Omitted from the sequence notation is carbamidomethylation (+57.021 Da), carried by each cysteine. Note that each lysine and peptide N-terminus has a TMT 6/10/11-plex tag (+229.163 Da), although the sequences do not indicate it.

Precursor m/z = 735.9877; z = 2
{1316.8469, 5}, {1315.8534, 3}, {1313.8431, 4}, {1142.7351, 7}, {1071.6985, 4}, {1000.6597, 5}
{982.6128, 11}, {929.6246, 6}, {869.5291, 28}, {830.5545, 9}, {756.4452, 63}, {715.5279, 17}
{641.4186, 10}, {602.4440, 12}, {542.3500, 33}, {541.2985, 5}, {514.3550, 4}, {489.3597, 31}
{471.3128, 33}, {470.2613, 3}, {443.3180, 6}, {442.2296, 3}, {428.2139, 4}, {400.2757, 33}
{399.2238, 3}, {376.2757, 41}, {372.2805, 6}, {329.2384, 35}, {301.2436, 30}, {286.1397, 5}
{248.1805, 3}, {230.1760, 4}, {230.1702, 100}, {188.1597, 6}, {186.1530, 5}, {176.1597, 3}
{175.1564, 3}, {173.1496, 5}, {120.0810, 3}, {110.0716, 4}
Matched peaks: tag ion 230.1702, internal-AVD 286.1397, a1 301.2436, b1 329.2384, a2 372.2805, y1 376.2757, internal-AVDL 399.2238, b2 400.2757, a3 443.3180, b3 471.3128, y2 489.3597, a4 514.3550, b4 542.3500, y3 602.4440, b5 641.4186, y4 715.5279, b6 756.4452, y5 830.5545, b7 869.5291, y6 929.6246, b8 982.6128, y7 1000.6597, y8 1071.6985, y9 1142.7351
Best candidate: VAAAVDLIIK
Conf.: 0.99
Formula: C63[13C]8H125N13[15N]2O17; Calculated mass: 1469.9587 Da; Precursor error: +1.5 ppm; Matched intensity: 90%; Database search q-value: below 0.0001; Protein match: Fatty acid synthase (FASN, P49327); Order taken from the database: none

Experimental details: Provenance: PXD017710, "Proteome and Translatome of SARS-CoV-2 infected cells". The sample was sourced from Homo sapiens. Recorded for this sample: run type: fraction series; material: cells; fraction: 6. The peptides come from proteins digested with trypsin. Measured on Q Exactive HF (HCD).